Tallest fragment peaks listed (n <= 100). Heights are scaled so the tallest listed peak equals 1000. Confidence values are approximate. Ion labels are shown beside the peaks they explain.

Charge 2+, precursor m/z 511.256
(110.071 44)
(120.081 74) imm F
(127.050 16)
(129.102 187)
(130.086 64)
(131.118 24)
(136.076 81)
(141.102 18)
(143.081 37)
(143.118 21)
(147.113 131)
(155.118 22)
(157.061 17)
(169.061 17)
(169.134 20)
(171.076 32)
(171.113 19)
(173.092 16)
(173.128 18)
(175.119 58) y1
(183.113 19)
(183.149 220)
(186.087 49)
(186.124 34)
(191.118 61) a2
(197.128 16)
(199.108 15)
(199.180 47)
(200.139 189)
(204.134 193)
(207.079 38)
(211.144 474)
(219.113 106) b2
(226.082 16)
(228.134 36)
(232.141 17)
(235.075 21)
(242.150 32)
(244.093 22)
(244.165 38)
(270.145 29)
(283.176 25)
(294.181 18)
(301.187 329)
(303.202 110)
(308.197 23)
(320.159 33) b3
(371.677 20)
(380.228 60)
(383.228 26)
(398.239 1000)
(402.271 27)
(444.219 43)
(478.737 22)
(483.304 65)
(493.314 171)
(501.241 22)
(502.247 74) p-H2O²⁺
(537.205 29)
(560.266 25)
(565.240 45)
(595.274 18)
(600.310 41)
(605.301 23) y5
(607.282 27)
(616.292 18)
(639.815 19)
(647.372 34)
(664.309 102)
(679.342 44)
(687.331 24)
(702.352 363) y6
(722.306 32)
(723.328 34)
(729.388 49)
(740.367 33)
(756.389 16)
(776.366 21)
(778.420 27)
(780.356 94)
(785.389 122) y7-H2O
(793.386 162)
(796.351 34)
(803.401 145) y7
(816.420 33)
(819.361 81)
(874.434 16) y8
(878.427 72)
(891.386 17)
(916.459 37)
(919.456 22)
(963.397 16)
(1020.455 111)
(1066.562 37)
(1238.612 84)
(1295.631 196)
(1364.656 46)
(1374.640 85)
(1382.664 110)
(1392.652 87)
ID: FATPTQSNR
Posterior probability: 0.90
Chemical formula: C43H68N14O15; Bond coverage: 5 of 8; Neutral mass: 1020.497 Da

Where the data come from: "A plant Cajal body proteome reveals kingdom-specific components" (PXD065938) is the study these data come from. In terms of species, the sample is from Nicotiana benthamiana. Conditions of this sample: material: leaf nuclear fractions and isolated Cajal bodies; extract: fluorescence-activated sorted nuclei and particles, crosslink reversed; method: label-free, Orbitrap Exploris 480, top20 HCD; pooled peak list. The peptides come from proteins digested with trypsin. Charge deconvolution was applied to those fragments whose charge was readable.